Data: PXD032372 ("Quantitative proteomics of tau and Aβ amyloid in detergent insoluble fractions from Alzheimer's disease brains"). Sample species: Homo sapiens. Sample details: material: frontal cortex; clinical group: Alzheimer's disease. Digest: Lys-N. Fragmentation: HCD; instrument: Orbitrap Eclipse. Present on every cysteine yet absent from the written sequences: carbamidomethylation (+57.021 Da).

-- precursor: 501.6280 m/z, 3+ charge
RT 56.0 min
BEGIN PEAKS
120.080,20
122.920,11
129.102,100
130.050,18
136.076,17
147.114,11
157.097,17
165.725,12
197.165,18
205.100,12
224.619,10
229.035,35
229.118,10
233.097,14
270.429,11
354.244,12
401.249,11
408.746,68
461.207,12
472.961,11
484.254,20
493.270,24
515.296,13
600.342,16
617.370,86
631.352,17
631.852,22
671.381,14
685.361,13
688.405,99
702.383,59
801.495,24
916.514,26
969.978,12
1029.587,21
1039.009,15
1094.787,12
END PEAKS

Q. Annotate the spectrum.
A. y1+ at 147.114; y5+ at 617.370; y6+ at 688.405; y7+ at 801.495; y7++ at 401.249; y8+ at 916.514; y9+ at 1029.587; y9++ at 515.296; y11++ at 631.352; b6+ at 702.383; y1-H2O+ at 129.102; y5-NH3+ at 600.342; y6-NH3+ at 671.381; b6-NH3+ at 685.361; internal LD at 229.118; internal TMLD at 461.207; y11++ isotope at 631.852

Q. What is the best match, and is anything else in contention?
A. KLTMLDIASNRIK
Conf.: 99%